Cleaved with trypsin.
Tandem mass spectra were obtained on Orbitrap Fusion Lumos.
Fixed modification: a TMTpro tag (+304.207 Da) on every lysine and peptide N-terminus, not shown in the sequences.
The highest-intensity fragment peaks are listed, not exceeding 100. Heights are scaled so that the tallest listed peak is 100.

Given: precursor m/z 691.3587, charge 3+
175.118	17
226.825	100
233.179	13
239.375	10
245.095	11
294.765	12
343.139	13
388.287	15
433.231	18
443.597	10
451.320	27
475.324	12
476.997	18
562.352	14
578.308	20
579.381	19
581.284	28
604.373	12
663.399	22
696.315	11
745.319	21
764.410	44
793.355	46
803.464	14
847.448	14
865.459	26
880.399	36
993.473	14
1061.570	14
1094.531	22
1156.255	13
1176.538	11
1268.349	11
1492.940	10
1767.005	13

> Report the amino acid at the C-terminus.
Arginine (R)

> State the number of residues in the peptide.
Residues: 16.

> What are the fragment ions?
- 175.118: y1 +R
- 581.284: y4 +FQM
- 696.315: y5 +D
- 793.355: y6 +P
- 880.399: y7 +S
- 993.473: y8 +L
- 1094.531: y9 +T
- 562.352: b3 +TVG
- 764.410: b5 +SD
- 865.459: b6 +T
- 847.448: b6-H2O
- 1061.570: b8-H2O

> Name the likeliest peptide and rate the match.
TVGSDTITLSPDFQMR, 99%